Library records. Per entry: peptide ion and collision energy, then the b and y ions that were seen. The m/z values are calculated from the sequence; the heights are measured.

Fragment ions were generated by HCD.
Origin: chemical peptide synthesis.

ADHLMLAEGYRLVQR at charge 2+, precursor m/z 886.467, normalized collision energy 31
```text
{175.119, 9} (y1)
{303.178, 1} (y2)
{324.130, 9} (b3)
{437.214, 8} (b4)
{515.330, 2} (y4)
{568.255, 6} (b5)
{668.364, 2} (y11 2+)
{681.339, 5} (b6)
{724.906, 2} (y12 2+)
{735.382, 1} (b13 2+)
{752.376, 4} (b7)
{793.435, 100} (y13 2+)
{799.411, 1} (b14 2+)
{881.419, 4} (b8)
{891.516, 7} (y7)
{1091.596, 2} (y9)
{1204.680, 1} (y10)
{1335.720, 2} (y11)
{1597.816, 4} (b14)
```

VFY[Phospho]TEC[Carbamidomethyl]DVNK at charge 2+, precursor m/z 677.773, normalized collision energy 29
```text
{147.113, 12} (y1)
{247.144, 30} (b2)
{261.156, 17} (y2)
{360.224, 4} (y3)
{475.251, 4} (y4)
{490.174, 27} (b3)
{628.239, 67} (y9 2+)
{635.282, 15} (y5)
{720.264, 3} (b5)
{764.324, 14} (y6)
{865.372, 45} (y7)
{995.322, 4} (b7)
{1108.402, 100} (y8)
{1255.470, 20} (y9)
```

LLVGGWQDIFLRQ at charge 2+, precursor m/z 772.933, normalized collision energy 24
```text
{147.076, 4} (y1)
{227.175, 86} (b2)
{303.178, 30} (y2)
{326.244, 21} (b3)
{383.265, 7} (b4)
{416.262, 20} (y3)
{440.287, 6} (b5)
{553.293, 3} (y8 2+)
{563.330, 44} (y4)
{581.804, 1} (y9 2+)
{610.315, 6} (y10 2+)
{626.366, 11} (b6)
{659.849, 100} (y11 2+)
{676.414, 11} (y5)
{699.898, 16} (b12 2+)
{716.391, 13} (y12 2+)
{754.425, 7} (b7)
{791.441, 24} (y6)
{869.452, 7} (b8)
{919.500, 29} (y7)
{982.536, 11} (b9)
{1105.579, 14} (y8)
{1129.604, 6} (b10)
{1162.600, 20} (y9)
{1219.622, 74} (y10)
{1242.688, 6} (b11)
{1318.690, 31} (y11)
{1398.789, 1} (b12)
```

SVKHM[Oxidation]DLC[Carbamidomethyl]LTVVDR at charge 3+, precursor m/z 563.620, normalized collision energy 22
```text
{175.119, 15} (y1)
{187.108, 8} (b2)
{357.666, 15} (b6 2+)
{389.214, 38} (y3)
{414.208, 31} (b7 2+)
{431.726, 15} (y7 2+)
{488.283, 54} (y4)
{494.223, 69} (b8 2+)
{550.765, 69} (b9 2+)
{589.330, 100} (y5)
{601.289, 31} (b10 2+)
{650.823, 15} (b11 2+)
{702.414, 54} (y6)
{714.324, 15} (b6)
{751.876, 23} (y12 2+)
{757.871, 15} (b13 2+)
{827.408, 8} (b7)
{862.445, 31} (y7)
```

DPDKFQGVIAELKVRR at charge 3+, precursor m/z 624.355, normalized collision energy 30
```text
{175.119, 15} (y1)
{213.087, 15} (b2)
{328.114, 11} (b3)
{336.237, 9} (y5 2+)
{456.209, 7} (b4)
{492.819, 4} (y8 2+)
{542.353, 2} (y9 2+)
{570.864, 28} (y10 2+)
{603.277, 4} (b5)
{634.893, 48} (y11 2+)
{708.428, 100} (y12 2+)
{772.475, 30} (y13 2+)
{829.989, 26} (y14 2+)
{848.973, 2} (b15 2+)
```

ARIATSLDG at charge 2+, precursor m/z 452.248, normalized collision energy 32
```text
{191.066, 50} (y2)
{228.146, 7} (b2)
{304.150, 1} (y3)
{341.230, 3} (b3)
{412.267, 13} (b4)
{513.314, 20} (b5)
{600.346, 100} (b6)
{713.430, 41} (b7)
{828.457, 4} (b8)
```

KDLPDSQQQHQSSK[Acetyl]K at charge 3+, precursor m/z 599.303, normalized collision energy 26
```text
{147.113, 5} (y1)
{244.129, 7} (b2)
{317.218, 2} (y2)
{357.213, 21} (b3)
{378.704, 7} (y6 2+)
{404.250, 2} (y3)
{442.733, 1} (y7 2+)
{491.282, 8} (y4)
{506.762, 1} (y8 2+)
{569.293, 8} (b5)
{589.283, 6} (b10 2+)
{614.307, 26} (y10 2+)
{619.341, 9} (y5)
{653.313, 5} (b11 2+)
{671.821, 6} (y11 2+)
{696.829, 2} (b12 2+)
{720.347, 100} (y12 2+)
{740.345, 5} (b13 2+)
{756.400, 9} (y6)
{776.889, 35} (y13 2+)
{784.384, 2} (b7)
{825.398, 7} (b14 2+)
{834.403, 62} (y14 2+)
{884.458, 2} (y7)
{912.442, 2} (b8)
{1012.517, 2} (y8)
{1040.501, 2} (b9)
```

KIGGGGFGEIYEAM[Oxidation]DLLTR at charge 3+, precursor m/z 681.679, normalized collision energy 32
```text
{175.119, 17} (y1)
{242.186, 2} (b2)
{276.167, 27} (y2)
{382.702, 4} (y6 2+)
{389.251, 27} (y3)
{402.206, 9} (b9 2+)
{418.221, 7} (y7 2+)
{458.748, 4} (b10 2+)
{470.272, 4} (b6)
{502.335, 23} (y4)
{540.280, 2} (b11 2+)
{564.274, 5} (y9 2+)
{604.801, 2} (b12 2+)
{617.362, 44} (y5)
{640.320, 1} (b13 2+)
{674.362, 12} (b8)
{764.397, 32} (y6)
{803.405, 100} (b9)
{835.434, 62} (y7)
{916.489, 77} (b10)
{964.477, 46} (y8)
{1079.552, 14} (b11)
{1127.540, 31} (y9)
{1208.595, 9} (b12)
{1279.632, 2} (b13)
```